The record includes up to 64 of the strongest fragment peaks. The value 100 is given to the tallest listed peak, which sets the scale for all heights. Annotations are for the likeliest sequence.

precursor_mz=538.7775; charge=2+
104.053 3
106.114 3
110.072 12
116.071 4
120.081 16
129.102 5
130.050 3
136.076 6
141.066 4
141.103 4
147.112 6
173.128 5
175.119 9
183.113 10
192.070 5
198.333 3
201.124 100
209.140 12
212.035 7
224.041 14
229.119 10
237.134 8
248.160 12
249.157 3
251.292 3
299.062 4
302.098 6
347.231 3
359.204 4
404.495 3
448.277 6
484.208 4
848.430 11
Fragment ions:
* 147.112 = y1
* 248.160 = y2
* 347.231 = y3
* 448.277 = y4
* 848.430 = y8
* 229.119 = b2
* 129.102 = y1-H2O
* 201.124 = a2
* 302.098 = internal-DDA
Suggested sequence: DLDDAVTVTK
Estimated confidence: 99%
Alternative assignments: none found
Cleavages seen: 5 of 9; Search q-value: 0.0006; Protein match: Ribonuclease R (rnr, O32231); Residues: 266-275; Protein's organism: Bacillus subtilis; Order not fixed by the main ion series: D1-L2, D3-V6

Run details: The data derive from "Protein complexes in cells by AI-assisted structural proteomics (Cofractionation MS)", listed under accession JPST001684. Species: Bacillus subtilis subsp. subtilis str. 168. Recorded for this sample: strain: 168. Digested with trypsin. The measurements were made on Q Exactive.